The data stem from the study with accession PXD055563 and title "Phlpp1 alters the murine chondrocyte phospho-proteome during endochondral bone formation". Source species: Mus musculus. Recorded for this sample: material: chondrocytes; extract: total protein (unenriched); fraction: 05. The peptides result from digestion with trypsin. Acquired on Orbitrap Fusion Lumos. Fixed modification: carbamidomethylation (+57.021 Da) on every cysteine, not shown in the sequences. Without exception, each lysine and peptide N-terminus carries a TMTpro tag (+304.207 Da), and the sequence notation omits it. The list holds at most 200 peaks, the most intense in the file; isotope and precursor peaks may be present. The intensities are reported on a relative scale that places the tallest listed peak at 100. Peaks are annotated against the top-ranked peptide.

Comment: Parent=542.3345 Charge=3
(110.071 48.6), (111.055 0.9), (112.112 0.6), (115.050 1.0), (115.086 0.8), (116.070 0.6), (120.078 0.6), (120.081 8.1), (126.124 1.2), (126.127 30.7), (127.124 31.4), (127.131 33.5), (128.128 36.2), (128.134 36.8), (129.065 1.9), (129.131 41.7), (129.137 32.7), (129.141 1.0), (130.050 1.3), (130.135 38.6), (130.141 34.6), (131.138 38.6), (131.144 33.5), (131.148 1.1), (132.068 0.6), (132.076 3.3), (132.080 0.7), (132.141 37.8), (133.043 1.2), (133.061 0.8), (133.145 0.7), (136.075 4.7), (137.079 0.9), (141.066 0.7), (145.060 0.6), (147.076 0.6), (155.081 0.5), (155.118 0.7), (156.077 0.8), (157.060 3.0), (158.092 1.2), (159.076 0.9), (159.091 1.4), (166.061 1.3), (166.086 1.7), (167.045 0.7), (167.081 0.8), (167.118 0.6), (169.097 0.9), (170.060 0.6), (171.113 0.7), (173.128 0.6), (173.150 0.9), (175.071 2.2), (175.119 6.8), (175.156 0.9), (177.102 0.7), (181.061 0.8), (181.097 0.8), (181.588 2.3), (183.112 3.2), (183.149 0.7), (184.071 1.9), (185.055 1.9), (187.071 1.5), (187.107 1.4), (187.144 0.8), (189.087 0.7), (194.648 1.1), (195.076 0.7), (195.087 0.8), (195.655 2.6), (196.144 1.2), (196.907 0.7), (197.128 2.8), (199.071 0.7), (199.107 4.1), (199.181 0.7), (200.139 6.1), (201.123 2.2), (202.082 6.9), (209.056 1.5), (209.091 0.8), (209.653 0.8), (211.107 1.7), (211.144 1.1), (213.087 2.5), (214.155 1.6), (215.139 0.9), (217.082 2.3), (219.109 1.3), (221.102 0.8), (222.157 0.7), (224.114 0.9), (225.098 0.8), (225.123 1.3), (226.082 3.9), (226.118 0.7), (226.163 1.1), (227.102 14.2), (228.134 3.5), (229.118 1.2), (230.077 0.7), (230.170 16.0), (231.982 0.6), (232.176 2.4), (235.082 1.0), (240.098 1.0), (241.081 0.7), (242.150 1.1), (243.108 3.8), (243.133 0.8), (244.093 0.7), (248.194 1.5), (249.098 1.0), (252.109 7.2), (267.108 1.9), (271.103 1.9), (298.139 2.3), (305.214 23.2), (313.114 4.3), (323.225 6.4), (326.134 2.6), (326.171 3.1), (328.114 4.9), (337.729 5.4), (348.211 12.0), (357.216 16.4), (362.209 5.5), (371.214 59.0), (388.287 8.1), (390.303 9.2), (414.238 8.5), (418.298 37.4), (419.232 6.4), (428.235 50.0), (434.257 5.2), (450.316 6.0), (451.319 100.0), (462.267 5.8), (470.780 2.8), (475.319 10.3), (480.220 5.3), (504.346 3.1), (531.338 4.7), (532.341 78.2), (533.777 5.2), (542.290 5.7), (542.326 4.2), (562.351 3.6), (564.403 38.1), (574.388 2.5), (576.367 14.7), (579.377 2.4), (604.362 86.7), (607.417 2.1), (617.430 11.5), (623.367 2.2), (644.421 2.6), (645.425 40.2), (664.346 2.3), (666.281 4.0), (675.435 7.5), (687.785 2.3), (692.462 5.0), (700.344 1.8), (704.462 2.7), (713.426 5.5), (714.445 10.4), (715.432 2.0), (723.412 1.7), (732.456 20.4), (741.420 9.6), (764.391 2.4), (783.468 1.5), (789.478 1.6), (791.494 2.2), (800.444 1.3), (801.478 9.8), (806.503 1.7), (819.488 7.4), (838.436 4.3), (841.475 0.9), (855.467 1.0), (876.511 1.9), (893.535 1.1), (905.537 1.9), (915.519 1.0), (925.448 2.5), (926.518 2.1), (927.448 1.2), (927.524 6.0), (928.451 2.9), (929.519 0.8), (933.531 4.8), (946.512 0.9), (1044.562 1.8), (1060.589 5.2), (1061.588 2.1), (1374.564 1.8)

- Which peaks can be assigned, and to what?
  y1 (451.319), b2 (532.341), reporter (129.131), b3 (645.425), reporter (130.135), reporter (131.138), y2 (564.403), reporter (132.141), b1 (418.298), reporter (128.134), reporter (128.128), reporter (130.141), reporter (127.131), reporter (131.144), reporter (129.137), reporter (127.124), reporter (126.127), intact tag (305.214), b4 (732.456), a3 (617.430), b4-H2O (714.445), b5-H2O (801.478), a1 (390.303), y3-NH3 (675.435), b5 (819.488), internal SN (202.082), internal NL-CO (200.139), y3 (692.462), b6 (933.531), internal NQ (243.108), internal NL (228.134), internal LS-H2O (183.112), a2 (504.346), internal SS-H2O (157.060), a4 (704.462), a5 (791.494), internal SS (175.071), internal LS (201.123), b4-NH3 (715.432), a6 (905.537), y5-NH3 (876.511), internal SN-H2O (184.071), b7-NH3 (1044.562), y4 (806.503), internal QL-CO (214.155), y4-NH3 (789.478), reporter (126.124), y5 (893.535), internal QL (242.150), reporter (131.148), y1^2 (226.163), b6-H2O (915.519), reporter (129.141), reporter (133.145), internal SS-CO (147.076), internal LS-CO (173.128)

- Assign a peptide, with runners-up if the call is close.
  LNLSSNQLK (confidence 0.99)